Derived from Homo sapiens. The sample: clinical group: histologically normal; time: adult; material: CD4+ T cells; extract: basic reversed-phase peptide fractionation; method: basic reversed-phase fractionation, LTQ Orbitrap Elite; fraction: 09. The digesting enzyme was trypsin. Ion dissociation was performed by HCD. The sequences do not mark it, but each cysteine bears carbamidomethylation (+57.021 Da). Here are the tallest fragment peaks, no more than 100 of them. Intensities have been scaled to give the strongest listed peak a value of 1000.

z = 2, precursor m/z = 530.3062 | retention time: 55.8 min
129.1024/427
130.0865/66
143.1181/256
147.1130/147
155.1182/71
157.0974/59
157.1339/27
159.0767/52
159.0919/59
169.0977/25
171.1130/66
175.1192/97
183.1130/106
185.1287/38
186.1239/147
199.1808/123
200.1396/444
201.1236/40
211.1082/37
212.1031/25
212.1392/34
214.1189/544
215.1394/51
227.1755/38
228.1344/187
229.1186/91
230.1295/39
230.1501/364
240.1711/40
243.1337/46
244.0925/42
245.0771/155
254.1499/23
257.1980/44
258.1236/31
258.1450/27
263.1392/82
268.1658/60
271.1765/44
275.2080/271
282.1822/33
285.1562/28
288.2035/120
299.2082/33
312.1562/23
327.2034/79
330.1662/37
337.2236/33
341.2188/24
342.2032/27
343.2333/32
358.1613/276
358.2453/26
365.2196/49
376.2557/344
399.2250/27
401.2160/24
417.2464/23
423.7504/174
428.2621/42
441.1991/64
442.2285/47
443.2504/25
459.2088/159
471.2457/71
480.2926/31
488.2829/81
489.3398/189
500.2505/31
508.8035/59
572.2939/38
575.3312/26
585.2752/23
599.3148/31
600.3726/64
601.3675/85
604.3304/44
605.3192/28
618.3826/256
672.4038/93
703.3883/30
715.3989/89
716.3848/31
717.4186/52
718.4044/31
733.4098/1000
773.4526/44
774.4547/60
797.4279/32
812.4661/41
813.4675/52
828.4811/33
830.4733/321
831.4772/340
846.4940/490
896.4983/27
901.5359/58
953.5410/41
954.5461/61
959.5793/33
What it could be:
* (+43.01)-GLIDEITKK: almost certain
Formula: C46H82N12O16
Monoisotopic mass: 1058.5972 Da
Bonds covered: 8 of 8
Protein: N-myc-interactor (NMI, Q13287)
Position in protein: 28-36
Organism: Homo sapiens
Residues whose order the peaks leave open: none
Identified fragments: y6 733.41, b2 214.12, y7 846.49, y1-H2O 129.10, TK internal 230.15, y3 376.26, IDE internal 358.16, y2 275.21, y5 618.38, y4 489.34, y7++ 423.75, DEIT internal 459.21, DE internal 245.08, y1 147.11, a2 186.12, LI-CO internal 199.18, ID internal 229.12, y6-H2O 715.40, b3 327.20, LIDE internal 471.25, y1-NH3 130.09, y5-H2O 600.37, IT internal 215.14, b4 442.23, EI internal 243.13, y2-H2O 257.20, ID-CO internal 201.12, LI internal 227.18, TK-H2O internal 212.14, a3 299.21, y7-H2O 828.48, y8 959.58, ITK internal 343.23, y6-NH3 716.38, y8++ 480.29, LID internal 342.20, y3-H2O 358.25